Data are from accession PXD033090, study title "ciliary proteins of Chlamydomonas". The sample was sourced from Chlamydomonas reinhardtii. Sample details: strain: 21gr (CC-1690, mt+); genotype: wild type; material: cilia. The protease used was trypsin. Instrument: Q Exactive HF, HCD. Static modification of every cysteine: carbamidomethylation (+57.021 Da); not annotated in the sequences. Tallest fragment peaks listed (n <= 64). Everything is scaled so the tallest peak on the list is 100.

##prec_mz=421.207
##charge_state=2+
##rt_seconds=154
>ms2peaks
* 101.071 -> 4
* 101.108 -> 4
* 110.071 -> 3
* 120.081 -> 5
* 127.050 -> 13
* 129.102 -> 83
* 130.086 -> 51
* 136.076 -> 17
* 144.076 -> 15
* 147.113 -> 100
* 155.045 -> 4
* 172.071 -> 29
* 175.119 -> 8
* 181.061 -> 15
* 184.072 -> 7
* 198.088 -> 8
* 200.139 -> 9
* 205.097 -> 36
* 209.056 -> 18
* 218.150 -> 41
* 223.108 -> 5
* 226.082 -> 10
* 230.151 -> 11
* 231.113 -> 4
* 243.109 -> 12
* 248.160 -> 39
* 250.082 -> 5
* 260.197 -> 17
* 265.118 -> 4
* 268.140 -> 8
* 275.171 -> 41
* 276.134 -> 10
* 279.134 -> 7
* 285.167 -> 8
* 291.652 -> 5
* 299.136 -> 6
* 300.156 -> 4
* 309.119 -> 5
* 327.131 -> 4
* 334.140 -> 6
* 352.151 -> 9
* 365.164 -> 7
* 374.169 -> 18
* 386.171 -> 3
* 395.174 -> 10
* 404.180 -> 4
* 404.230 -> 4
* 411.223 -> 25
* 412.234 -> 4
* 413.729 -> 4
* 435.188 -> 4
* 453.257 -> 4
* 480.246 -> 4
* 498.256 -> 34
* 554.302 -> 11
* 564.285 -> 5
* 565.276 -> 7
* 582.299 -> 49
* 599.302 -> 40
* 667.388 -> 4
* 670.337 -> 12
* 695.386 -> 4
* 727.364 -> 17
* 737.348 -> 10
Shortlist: {"NGATSYTK": 0.99}
Formula: C35H56N10O14 | Calculated monoisotopic mass: 840.3977 Da | Share of listed intensity explained: 55% | Observed mass: 840.399 Da | Residues whose order the peaks leave open: none
Peaks accounted for:
  101.108 imm. K
  129.102 y_1-H2O
  130.086 y_1-NH3
  136.076 imm. Y
  144.076 a_2
  147.113 y_1
  155.045 b_2-NH3
  172.071 b_2
  226.082 b_3-NH3
  230.151 y_2-H2O
  243.109 b_3
  248.160 y_2
  265.118 internal YT
  300.156 y_5 2+
  327.131 b_4-NH3
  334.140 internal TSY-H2O
  352.151 internal TSY
  411.223 y_3
  480.246 y_4-H2O
  498.256 y_4
  599.302 y_5
  670.337 y_6
  727.364 y_7